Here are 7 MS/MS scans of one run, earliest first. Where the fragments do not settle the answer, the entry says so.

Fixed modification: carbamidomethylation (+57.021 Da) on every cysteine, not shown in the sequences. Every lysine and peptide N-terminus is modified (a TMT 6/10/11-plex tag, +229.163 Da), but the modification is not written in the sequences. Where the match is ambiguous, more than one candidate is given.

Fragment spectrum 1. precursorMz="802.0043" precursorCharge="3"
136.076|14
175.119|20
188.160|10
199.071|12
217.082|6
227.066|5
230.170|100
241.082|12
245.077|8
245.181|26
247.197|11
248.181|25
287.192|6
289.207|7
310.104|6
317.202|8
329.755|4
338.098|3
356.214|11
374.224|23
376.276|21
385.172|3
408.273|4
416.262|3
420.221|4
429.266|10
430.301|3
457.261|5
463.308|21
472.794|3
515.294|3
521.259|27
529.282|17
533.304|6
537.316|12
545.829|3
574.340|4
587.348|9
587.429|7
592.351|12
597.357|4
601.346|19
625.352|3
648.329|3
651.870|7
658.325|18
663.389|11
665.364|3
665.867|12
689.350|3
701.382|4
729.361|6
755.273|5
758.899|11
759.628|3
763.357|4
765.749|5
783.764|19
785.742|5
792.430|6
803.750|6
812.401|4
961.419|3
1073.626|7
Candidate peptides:
* SPDEATAADQES[+79.9663]EDDLSASR selected as M+1 85%
* SPDEAT[+79.9663]AADQESEDDLSASR selected as M+1 10%
The fragments leave the site open.
Modified residues: phosphorylation on S12
Order not fixed by the main ion series: P2-D3, T6-E13, S17-S19
Explained peaks (first sequence): 175.12 y1, 420.22 y4, 533.30 y5, 648.33 y6, 763.36 y7, 317.20 b1, 529.28 b3, 658.33 b4, 729.36 b5, 515.29 y5-H2O, 961.42 y9-H3PO4, 812.40 b6-H2O, 289.21 a1, 230.17 intact tag

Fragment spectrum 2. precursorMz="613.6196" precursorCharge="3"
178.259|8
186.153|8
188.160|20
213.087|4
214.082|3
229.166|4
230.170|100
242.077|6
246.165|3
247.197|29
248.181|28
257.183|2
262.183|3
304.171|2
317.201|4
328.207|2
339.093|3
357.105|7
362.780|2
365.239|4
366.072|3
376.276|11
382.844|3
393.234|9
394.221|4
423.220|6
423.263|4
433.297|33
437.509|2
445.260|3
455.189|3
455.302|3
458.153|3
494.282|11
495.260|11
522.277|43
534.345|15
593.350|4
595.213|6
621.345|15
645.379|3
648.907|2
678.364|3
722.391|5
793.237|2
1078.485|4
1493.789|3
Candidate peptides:
* YEVTGS[+79.9663]DDETGK 95%
Modified residues: phosphorylation on S6
Order not fixed by the main ion series: G5-E9
Explained peaks: 376.28 y1, 433.30 y2, 534.35 y3, 393.23 b1, 522.28 b2, 621.35 b3, 722.39 b4, 645.38 y4-H2O, 1078.49 b8-H3PO4, 365.24 a1, 494.28 a2, 593.35 a3, 230.17 intact tag

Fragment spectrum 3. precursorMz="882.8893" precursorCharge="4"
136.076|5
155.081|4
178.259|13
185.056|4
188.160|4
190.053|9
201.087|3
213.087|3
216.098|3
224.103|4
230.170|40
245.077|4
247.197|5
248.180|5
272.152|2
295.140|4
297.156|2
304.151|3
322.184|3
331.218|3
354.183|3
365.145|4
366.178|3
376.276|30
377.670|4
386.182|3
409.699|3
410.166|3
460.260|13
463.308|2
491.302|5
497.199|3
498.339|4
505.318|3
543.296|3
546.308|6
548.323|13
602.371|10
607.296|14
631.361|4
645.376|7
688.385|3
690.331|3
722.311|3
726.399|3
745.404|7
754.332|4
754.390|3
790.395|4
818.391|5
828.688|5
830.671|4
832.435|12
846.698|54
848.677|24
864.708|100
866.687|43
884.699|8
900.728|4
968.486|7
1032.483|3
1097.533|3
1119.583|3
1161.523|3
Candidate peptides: none found

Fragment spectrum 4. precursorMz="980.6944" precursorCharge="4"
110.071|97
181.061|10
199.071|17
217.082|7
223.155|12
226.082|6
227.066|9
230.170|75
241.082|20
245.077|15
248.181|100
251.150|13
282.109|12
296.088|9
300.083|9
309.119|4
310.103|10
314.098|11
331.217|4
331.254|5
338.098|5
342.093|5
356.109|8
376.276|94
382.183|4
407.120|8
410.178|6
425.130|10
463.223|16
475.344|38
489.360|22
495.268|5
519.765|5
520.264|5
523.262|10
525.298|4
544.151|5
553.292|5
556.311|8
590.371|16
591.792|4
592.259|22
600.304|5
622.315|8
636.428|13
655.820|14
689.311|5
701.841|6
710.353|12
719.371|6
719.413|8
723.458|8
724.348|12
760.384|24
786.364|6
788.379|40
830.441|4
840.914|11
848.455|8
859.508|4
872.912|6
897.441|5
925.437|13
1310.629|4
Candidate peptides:
* CGS[+79.9663]GPVHISGQHLVAVEEDAESEDEEEEDVK selected as M+1 40%
* CGSGPVHIS[+79.9663]GQHLVAVEEDAESEDEEEEDVK selected as M+1 15%
The fragments leave the site open.
Explained peaks (first sequence): 376.28 y1, 475.34 y2, 590.37 y3, 719.41 y4, 848.46 y5, 830.44 y5-H2O, 410.18 int SGQH, 110.07 imm(H), 230.17 intact tag

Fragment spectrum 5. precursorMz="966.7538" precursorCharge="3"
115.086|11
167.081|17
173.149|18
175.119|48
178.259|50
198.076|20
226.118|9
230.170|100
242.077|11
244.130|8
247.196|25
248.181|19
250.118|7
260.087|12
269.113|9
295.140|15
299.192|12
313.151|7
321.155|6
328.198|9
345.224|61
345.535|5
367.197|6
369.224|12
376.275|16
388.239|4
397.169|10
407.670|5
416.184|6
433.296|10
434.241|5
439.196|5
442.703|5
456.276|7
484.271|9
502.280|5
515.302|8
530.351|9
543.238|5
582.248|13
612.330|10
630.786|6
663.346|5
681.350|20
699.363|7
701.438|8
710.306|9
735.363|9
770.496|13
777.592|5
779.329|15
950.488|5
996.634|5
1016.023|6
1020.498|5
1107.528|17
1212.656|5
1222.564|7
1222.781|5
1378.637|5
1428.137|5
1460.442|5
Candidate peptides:
* S[+79.9663]ANQS[+79.9663]PQSVGSSGVDSGVESTSDGLR selected as M+1 45%
* S[+79.9663]ANQSPQS[+79.9663]VGSSGVDSGVESTSDGLR selected as M+1 20%
* S[+79.9663]ANQSPQSVGSS[+79.9663]GVDSGVESTSDGLR selected as M+1 10%
* S[+79.9663]ANQSPQSVGS[+79.9663]SGVDSGVESTSDGLR selected as M+1 10%
The fragments leave the site open.
Explained peaks (first sequence): 175.12 y1, 345.22 y3, 735.36 y7, 1020.50 y10, 1107.53 y11, 1222.56 y12, 1378.64 y14, 397.17 b1, 582.25 b3, 710.31 b4, 328.20 y3-NH3, 484.27 b3-H3PO4, 612.33 b4-H3PO4, 779.33 b5-H3PO4, 226.12 int SVG-H2O, 242.08 int DSG-H2O, 244.13 int SVG, 260.09 int DSG, 295.14 int PQS-H2O, 313.15 int PQS, 230.17 intact tag

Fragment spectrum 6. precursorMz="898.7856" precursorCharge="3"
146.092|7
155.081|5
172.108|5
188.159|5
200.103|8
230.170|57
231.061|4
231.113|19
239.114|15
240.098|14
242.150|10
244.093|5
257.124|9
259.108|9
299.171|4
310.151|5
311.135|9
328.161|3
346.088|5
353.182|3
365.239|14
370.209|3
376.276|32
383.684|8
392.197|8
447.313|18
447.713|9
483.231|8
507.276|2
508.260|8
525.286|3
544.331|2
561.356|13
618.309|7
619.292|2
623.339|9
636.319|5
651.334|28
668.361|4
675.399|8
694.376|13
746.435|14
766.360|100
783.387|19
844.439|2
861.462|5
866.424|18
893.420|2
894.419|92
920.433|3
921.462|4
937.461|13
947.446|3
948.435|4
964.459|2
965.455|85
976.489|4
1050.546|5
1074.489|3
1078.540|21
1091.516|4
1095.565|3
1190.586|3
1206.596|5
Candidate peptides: unknown

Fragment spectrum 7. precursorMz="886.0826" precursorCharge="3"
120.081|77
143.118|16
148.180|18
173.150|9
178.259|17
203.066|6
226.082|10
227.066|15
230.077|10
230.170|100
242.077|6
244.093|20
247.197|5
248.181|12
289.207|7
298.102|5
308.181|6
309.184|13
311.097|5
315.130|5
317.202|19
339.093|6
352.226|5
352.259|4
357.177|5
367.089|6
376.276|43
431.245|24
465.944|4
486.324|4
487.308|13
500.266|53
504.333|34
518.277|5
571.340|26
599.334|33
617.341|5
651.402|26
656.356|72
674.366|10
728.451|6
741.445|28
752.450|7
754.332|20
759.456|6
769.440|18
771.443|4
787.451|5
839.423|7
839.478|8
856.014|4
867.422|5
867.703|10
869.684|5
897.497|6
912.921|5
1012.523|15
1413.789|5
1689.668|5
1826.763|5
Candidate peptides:
* SNS[+79.9663]VGIQDAFNDGSDSTFQK selected as M+1 99%
Modified residues: phosphorylation on S3
Order not fixed by the main ion series: S3-G5, Q7-D15
Explained peaks: 376.28 y1, 504.33 y2, 651.40 y3, 752.45 y4, 839.48 y5, 317.20 b1, 431.25 b2, 754.33 b5, 867.42 b6, 486.32 y2-H2O, 487.31 y2-NH3, 500.27 b3-H3PO4, 599.33 b4-H3PO4, 656.36 b5-H3PO4, 769.44 b6-H3PO4, 897.50 b7-H3PO4, 1012.52 b8-H3PO4, 289.21 a1, 839.42 a6, 203.07 int SD, 230.08 int ND, 244.09 int QD, 315.13 int QDA, 357.18 int IQD, 120.08 imm(F), 230.17 intact tag

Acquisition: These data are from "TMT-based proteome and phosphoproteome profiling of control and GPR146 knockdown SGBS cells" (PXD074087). Source species: Homo sapiens. Sample conditions: strain: SGBS; material: preadipocyte cells; extract: TiO2-enriched phosphopeptides; multiplexed conditions: control and GPR146 knockdown, 3 replicates each. Proteolysis: trypsin. The measurements used Orbitrap Fusion Lumos as the mass spectrometer and HCD for fragmentation.